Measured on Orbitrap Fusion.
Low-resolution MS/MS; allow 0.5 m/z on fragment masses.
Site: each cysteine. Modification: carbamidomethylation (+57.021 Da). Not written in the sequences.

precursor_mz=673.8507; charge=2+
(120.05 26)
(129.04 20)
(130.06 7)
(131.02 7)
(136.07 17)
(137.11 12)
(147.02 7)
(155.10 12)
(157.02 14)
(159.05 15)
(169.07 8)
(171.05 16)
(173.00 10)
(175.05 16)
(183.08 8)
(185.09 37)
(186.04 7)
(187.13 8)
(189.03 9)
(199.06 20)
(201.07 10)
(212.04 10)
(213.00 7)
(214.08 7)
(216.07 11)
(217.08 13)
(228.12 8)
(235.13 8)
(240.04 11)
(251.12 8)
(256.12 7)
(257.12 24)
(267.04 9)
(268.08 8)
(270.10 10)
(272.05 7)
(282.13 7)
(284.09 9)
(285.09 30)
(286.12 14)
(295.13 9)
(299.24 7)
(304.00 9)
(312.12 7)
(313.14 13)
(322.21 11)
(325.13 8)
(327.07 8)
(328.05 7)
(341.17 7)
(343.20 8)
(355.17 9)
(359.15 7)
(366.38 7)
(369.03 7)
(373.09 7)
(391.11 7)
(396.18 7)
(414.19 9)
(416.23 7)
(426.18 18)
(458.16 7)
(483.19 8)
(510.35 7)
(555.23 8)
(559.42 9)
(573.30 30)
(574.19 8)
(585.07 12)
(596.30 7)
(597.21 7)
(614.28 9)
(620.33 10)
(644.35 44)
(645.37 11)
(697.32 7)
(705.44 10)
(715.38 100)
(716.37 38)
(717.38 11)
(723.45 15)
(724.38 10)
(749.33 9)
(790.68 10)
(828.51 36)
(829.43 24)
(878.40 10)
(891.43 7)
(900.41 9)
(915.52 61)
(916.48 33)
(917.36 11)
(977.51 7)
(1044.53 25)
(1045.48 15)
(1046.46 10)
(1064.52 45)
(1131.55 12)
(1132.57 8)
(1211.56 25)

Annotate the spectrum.
185.09 → y1 +R[+10.0083]
313.14 → y2 +Q
426.18 → y3 +I
573.30 → y4 +F
644.35 → y5 +A
715.38 → y6 +A
828.51 → y7 +I
915.52 → y8 +S
458.16 → y8^2
1044.53 → y9 +E
1131.55 → y10 +S
129.04 → b2 +AG
216.07 → b3 +S
295.13 → y2-H2O
555.23 → y4-H2O
697.32 → y6-H2O
285.09 → b4-H2O
414.19 → b5-H2O
614.28 → b7-H2O
120.05 → imm. F
574.19 → y4 isotope
645.37 → y5 isotope
716.37 → y6 isotope
829.43 → y7 isotope
916.48 → y8 isotope
1045.48 → y9 isotope
1132.57 → y10 isotope

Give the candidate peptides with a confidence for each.
AGSSESIAAFIQR[+10.0083] (99%)

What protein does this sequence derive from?
Large proline-rich protein BAG6 (BAG6, P46379), residues 720 to 732.

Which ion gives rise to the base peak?
The peak at m/z 715.38 is y6: the last 6 residues (AAFIQR), charge 1+.

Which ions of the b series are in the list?
b2 and b3.